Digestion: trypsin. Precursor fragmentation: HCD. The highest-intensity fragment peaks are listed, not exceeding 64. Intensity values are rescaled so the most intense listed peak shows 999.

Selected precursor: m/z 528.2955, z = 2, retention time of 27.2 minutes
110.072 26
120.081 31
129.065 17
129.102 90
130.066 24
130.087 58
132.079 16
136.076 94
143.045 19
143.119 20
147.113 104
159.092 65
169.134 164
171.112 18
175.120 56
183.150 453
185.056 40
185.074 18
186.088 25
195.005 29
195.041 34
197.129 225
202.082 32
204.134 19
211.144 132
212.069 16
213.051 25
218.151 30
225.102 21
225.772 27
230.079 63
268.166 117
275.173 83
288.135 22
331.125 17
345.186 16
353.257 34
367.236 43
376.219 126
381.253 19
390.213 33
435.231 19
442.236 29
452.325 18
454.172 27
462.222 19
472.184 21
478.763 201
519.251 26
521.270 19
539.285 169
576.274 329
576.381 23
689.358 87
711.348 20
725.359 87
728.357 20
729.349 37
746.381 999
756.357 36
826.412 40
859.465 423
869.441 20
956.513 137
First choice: VPLGIGENTR [50%] or VPIGIGENTR [50%]
Precursor neutral mass: 1054.576 Da
Identified fragments for the first candidate: {"746.381": "y7", "183.150": "internal-PL-CO", "859.465": "y8", "576.274": "y5", "197.129": "b2", "478.763": "y9^2+", "169.134": "a2", "956.513": "y9", "211.144": "internal-PL", "268.166": "internal-PLG", "689.358": "y6", "175.120": "y1", "367.236": "b4", "729.349": "y7-NH3", "390.213": "y3", "519.251": "y4", "143.119": "internal-LG-CO", "381.253": "internal-PLGI", "171.112": "internal-LG", "345.186": "y6^2+"}